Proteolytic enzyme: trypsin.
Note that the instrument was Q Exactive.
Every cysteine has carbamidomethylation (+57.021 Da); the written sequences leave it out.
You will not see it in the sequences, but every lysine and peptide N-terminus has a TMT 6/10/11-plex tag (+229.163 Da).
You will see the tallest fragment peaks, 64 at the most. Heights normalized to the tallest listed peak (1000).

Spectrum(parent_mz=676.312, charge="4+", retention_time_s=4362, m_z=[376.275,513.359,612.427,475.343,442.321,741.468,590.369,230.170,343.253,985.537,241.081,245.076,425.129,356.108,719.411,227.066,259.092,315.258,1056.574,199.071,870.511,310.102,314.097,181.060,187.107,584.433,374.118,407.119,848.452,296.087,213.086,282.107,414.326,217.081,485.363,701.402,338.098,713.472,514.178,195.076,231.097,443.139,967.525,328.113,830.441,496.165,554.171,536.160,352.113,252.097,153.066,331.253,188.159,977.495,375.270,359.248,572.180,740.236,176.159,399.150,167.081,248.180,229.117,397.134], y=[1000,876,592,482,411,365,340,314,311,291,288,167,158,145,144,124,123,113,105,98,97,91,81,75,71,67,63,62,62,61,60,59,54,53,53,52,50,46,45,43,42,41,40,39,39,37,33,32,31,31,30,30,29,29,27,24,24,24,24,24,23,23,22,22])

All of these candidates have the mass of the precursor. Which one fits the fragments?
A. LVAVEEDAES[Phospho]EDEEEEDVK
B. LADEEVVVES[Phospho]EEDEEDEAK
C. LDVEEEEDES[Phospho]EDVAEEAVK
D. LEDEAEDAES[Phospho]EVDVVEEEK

LVAVEEDAES[Phospho]EDEEEEDVK, candidate A.

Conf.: secure
Ion assignments: internal ED-CO = 217.08 | internal ED-H2O = 227.07 | internal VE = 229.12 | cleaved tag = 230.17 | internal EE-CO = 231.10 | internal EE-H2O = 241.08 | internal ED = 245.08 | internal EE = 259.09 | a(1) = 315.26 | b(1) = 343.25 | internal EED-H2O = 356.11 | y(1)-NH3 = 359.25 | internal EED = 374.12 | y(1) = 376.28 | a(2) = 414.33 | b(2) = 442.32 | y(2) = 475.34 | a(3) = 485.36 | b(3) = 513.36 | a(4) = 584.43 | y(3) = 590.37 | b(4) = 612.43 | y(4)-H2O = 701.40 | a(5) = 713.47 | y(4) = 719.41 | b(5) = 741.47 | y(5)-H2O = 830.44 | y(5) = 848.45 | b(6) = 870.51 | b(7)-H2O = 967.53 | y(6) = 977.50 | b(7) = 985.54 | b(8) = 1056.57